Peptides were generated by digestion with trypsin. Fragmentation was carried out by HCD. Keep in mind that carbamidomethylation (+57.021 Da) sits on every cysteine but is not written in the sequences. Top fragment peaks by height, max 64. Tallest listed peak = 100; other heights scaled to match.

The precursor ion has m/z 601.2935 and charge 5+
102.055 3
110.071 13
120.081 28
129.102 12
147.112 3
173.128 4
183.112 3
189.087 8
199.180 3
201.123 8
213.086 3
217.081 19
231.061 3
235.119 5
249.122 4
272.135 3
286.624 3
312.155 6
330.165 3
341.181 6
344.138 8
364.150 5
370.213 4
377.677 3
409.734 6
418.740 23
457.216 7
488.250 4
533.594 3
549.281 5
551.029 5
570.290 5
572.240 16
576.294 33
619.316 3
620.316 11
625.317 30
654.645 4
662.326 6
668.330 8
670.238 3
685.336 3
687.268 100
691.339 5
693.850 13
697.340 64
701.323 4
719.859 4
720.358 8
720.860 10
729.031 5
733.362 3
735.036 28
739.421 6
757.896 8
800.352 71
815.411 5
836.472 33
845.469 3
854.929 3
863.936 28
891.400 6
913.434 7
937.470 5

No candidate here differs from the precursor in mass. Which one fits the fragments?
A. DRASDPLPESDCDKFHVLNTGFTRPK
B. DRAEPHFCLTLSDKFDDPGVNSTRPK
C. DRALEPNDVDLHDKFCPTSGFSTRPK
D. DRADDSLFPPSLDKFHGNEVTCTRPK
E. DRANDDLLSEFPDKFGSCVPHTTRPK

E (DRANDDLLSEFPDKFGSCVPHTTRPK). Matched b and y ions by option: 2 for A, 2 for B, 2 for C, 2 for D and 24 for E.

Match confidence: almost certain, 99%
Annotated peaks:
147.112 y1
739.421 y6
370.213 y6++
836.472 y7
418.740 y7++
620.316 y11++
693.850 y12++
757.896 y13++
815.411 y14++
863.936 y15++
576.294 y15+++
937.470 y16++
625.317 y16+++
668.330 y17+++
697.340 y18+++
735.036 y19+++
272.135 b2
457.216 b4
572.240 b5
286.624 b5++
687.268 b6
344.138 b6++
800.352 b7
913.434 b8
129.102 y1-H2O
409.734 y7-H2O++
685.336 y12-NH3++
854.929 y15-H2O++
670.238 b6-NH3
173.128 LS-CO internal
183.112 LS-H2O internal
189.087 SE-CO internal
201.123 LS internal
213.086 PD internal
217.081 SE internal
231.061 DD internal
235.119 PH internal
312.155 LSE-H2O internal
330.165 LSE internal
341.181 PDK internal
364.150 SEF internal
488.250 FPDK internal
102.055 imm E
110.071 imm H
120.081 imm F